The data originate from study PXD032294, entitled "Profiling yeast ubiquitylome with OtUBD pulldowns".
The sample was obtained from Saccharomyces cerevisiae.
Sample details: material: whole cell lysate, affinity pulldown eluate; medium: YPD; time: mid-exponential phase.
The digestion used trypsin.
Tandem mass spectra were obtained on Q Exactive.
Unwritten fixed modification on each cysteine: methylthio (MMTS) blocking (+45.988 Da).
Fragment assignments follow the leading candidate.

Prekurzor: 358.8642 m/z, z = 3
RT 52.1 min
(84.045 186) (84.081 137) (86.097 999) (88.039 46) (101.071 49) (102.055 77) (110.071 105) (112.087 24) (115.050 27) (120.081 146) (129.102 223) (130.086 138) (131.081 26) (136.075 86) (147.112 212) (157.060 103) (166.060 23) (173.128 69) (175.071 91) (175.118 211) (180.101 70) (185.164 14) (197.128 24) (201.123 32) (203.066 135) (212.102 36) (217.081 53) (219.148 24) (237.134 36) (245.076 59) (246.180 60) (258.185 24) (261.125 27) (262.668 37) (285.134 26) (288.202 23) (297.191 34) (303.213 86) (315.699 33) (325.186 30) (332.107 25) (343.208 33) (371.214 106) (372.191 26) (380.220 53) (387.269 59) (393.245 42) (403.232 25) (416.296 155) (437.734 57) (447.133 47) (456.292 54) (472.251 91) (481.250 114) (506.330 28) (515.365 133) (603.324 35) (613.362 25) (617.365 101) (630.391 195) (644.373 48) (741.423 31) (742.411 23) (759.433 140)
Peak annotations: 84.045: imm. E-H2O, 84.081: imm. K-NH3, 86.097: imm. L/I, 88.039: imm. D, 102.055: imm. E, 112.087: imm. R-NH3, 173.128: a2, 175.071: int(SD-CO), 175.118: y1, 201.123: b2, 203.066: int(SD), 217.081: int(DE-CO), 245.076: int(DE), 258.185: y4²⁺, 303.213: y2, 315.699: y5²⁺, 332.107: int(SDE), 371.214: y6-H2O²⁺, 380.220: y6²⁺, 416.296: y3, 437.734: y7²⁺, 447.133: int(SDED), 481.250: y8²⁺, 515.365: y4, 613.362: y5-NH3, 630.391: y5, 741.423: y6-H2O, 742.411: y6-NH3, 759.433: y6
Candidates:
#1 LSDEDVLKR (confidence 0.99)
Molecular formula: C45H79N13O17; Calculated monoisotopic mass: 1073.5717 Da; Backbone bonds with an ion: 8 of 8; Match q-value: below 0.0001; Neutral mass: 1073.571 Da; Residues whose order the peaks leave open: none